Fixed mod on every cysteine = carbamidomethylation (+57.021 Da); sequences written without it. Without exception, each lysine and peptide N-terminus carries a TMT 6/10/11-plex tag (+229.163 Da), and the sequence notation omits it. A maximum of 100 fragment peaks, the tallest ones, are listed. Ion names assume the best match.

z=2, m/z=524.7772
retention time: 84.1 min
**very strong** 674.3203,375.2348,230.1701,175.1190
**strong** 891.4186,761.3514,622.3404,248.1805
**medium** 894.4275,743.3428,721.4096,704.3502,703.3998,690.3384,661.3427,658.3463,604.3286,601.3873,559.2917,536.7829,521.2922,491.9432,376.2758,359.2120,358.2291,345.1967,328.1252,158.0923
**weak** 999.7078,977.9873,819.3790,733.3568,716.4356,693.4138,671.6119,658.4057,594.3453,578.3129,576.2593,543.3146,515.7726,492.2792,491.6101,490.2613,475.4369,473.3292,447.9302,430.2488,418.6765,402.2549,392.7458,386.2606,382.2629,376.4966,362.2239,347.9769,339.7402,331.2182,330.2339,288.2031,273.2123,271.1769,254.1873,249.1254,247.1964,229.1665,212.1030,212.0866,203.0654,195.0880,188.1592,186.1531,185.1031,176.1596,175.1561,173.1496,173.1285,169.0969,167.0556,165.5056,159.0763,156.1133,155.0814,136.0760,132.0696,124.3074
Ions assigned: 175.1190 -> y1 | 288.2031 -> y2 | 375.2348 -> y3 | 490.2613 -> y4 | 690.3384 -> y6 | 359.2120 -> b1 | 430.2488 -> b2 | 559.2917 -> b3 | 674.3203 -> b4 | 761.3514 -> b5 | 158.0923 -> y1-NH3 | 271.1769 -> y2-NH3 | 743.3428 -> b5-H2O | 331.2182 -> a1 | 402.2549 -> a2 | 733.3568 -> a5 | 515.7726 -> p-H2O^2 | 230.1701 -> whole tag
Putative peptide: EAEDSLR, probability 0.99
Mods: only the fixed ones
Chemical formula: C40[13C]4H74N11[15N]O17
Theoretical neutral mass: 1047.5399 Da
Explained intensity: 47%
Backbone bonds with an ion: 6 of 6
Organism: Homo sapiens
Measured neutral mass: 1047.540 Da
Stretches of unproven order: none

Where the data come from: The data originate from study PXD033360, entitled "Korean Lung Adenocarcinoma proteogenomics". This sample is of Homo sapiens origin. The proteins had been digested by trypsin. Fragment spectra were generated by HCD and measured on Q Exactive.